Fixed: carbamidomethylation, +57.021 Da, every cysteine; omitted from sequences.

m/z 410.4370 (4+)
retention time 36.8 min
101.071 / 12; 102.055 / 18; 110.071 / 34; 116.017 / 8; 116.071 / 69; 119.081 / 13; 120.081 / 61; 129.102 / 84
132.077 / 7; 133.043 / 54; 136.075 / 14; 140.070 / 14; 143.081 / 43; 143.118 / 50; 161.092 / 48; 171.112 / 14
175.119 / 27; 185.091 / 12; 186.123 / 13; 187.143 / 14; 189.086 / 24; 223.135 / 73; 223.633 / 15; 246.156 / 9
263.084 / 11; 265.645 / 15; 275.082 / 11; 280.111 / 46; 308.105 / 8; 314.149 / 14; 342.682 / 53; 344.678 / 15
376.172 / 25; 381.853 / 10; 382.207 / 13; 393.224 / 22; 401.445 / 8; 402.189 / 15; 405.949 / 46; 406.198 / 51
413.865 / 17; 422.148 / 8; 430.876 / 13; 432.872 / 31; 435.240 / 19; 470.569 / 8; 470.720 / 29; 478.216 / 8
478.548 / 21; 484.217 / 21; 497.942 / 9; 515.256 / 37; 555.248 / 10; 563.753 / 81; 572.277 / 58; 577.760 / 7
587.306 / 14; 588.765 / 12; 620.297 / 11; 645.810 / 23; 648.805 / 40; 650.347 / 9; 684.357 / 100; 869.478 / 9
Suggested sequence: STCFNCGKPGHFAR (secure, 99%)
Modified residues: only the fixed ones; Mass error: -0.1 ppm; Intensity explained: 44%; Bond coverage: 11 of 13; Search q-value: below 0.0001; Order not fixed by the main ion series: S1-T2, G7-K8
Peak identities:
y1+ +R	175.119
y2+ +A	246.156
y3+ +F	393.224
y4++ +H	265.645
y5+ +G	587.306
y6+ +P	684.357
y6++	342.682
y8+ +GK	869.478
y8++	435.240
y9++ +C	515.256
y10++ +N	572.277
y10+++	381.853
y11++ +F	645.810
y11+++	430.876
y12+++ +C	484.217
b2+ +ST	189.086
a2+	161.092
internal-GK	186.123
internal-NC	275.082
internal-CF-CO	280.111
internal-CF	308.105
internal-CFN	422.148
immonium H	110.071
immonium F	120.081
immonium C(cam)	133.043

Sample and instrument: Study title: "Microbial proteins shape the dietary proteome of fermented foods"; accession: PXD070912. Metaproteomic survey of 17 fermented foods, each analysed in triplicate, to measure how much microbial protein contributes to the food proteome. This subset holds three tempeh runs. Experimental condition: material: tempeh; extract: SDS lysate, S-Trap tryptic peptides. Protease used: trypsin. Which instrument and fragmentation? Orbitrap Exploris 480 and HCD.